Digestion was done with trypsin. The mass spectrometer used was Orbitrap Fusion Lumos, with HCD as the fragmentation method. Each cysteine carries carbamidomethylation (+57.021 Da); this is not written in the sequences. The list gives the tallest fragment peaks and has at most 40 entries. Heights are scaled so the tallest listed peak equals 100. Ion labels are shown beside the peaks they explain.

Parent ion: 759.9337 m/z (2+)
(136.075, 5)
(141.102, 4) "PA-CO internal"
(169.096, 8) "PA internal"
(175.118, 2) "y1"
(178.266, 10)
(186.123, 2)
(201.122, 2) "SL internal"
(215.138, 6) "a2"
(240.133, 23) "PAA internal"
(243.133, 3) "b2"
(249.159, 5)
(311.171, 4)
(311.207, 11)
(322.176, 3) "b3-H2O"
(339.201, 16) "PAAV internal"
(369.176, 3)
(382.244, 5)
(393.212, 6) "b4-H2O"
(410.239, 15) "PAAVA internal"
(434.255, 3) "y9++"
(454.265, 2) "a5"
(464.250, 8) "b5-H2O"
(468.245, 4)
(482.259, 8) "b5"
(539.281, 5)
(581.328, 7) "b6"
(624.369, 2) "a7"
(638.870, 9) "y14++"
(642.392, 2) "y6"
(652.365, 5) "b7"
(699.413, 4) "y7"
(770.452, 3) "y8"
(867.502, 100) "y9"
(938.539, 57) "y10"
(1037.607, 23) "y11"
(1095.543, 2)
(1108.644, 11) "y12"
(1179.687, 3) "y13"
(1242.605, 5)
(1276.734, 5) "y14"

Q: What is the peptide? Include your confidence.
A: ELPAAVAPAGPVSLAR
Certainty: confident, 99%

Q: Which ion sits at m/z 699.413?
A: At m/z 699.413 the ion is y7, which denotes the last 7 residues (GPVSLAR), charge 1+.

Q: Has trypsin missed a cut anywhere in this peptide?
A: Missed sites: 0.